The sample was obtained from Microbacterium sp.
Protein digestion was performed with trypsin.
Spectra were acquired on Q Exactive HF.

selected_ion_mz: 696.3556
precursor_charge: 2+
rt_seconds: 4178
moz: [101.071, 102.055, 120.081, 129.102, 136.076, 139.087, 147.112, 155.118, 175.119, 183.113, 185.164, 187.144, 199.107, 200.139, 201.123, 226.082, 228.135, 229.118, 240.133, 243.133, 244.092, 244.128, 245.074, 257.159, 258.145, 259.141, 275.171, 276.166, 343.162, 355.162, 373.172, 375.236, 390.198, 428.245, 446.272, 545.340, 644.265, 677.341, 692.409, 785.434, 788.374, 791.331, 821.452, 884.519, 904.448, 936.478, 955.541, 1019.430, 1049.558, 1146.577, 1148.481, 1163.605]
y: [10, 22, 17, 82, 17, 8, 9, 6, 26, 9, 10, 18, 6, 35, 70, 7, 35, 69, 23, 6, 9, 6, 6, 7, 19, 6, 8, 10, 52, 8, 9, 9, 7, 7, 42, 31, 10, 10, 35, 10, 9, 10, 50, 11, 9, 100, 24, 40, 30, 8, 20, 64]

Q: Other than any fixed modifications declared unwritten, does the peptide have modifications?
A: No, none to report.

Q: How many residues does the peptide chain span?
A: A total of 12 residues.

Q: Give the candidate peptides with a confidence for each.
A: VENLDEFVAVTR
Certainty: 90%

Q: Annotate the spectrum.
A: y8 at 936.478, a2 at 201.123, b2 at 229.118, y10 at 1163.605, b3 at 343.162, y7 at 821.452, y4 at 446.272, internal NL at 228.135, internal NL-CO at 200.139, y6 at 692.409, y5 at 545.340, y9 at 1049.558, y1 at 175.119, E immonium at 102.055, F immonium at 120.081, y2 at 276.166, internal EN at 244.092, y3 at 375.236, y10-NH3 at 1146.577, internal EN-H2O at 226.082, internal DE at 245.074, y2-NH3 at 259.141

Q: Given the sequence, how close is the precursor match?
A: The theoretical value, m/z 696.3619, yields a relative error of -9.0 ppm.

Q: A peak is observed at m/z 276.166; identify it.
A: The peak at m/z 276.166 belongs to y2, i.e. the last 2 residues (TR), charge 1+.